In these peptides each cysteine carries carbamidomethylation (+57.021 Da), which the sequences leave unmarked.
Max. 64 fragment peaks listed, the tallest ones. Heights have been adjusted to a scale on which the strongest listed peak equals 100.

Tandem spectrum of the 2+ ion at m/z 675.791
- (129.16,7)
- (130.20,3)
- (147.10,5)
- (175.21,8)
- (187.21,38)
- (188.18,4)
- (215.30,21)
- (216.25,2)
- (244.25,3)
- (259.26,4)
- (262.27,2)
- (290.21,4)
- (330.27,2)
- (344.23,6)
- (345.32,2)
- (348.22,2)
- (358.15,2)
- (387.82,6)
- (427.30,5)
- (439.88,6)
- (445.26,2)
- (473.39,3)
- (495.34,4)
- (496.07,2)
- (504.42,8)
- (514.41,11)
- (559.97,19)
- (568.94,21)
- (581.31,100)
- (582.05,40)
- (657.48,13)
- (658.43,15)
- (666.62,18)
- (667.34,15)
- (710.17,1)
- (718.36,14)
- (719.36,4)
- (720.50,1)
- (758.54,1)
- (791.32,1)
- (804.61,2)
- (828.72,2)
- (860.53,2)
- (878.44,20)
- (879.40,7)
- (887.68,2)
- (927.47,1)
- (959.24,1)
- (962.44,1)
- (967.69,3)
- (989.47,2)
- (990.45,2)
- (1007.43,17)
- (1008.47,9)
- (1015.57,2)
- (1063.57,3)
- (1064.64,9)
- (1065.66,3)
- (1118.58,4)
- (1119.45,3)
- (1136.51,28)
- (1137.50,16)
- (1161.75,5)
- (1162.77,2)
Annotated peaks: 175.21 is y1; 187.21 is a2; 215.30 is b2; 290.21 is y2; 344.23 is b3; 427.30 is y3; 439.88 is y7 2+; 445.26 is a4; 473.39 is b4; 504.42 is y8 2+; 514.41 is y4; 559.97 is y9-H2O 2+; 568.94 is y9 2+; 666.62 is prec-H2O 2+; 718.36 is y6; 719.36 is y6 iso1; 860.53 is y7-H2O; 878.44 is y7; 879.40 is y7 iso1; 989.47 is y8-H2O; 1007.43 is y8; 1008.47 is y8 iso1; 1118.58 is y9-H2O; 1136.51 is y9; 1137.50 is y9 iso1
Match: TLEECGFSHDR (0.99)
Calculated monoisotopic mass: 1349.5670 Da | Share of listed intensity explained: 52% | Bond coverage: 8 of 10 | Protein match: Serine decarboxylase (SDC, Q9MA74) | Residues: 266-276 | Organism: Arabidopsis thaliana | Observed mass: 1349.567 Da

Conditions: Species: Arabidopsis thaliana. Protein digestion was performed with trypsin. The mass spectrometer was Orbitrap Fusion. Fragments were measured at unit resolution, so match them within 0.5 m/z.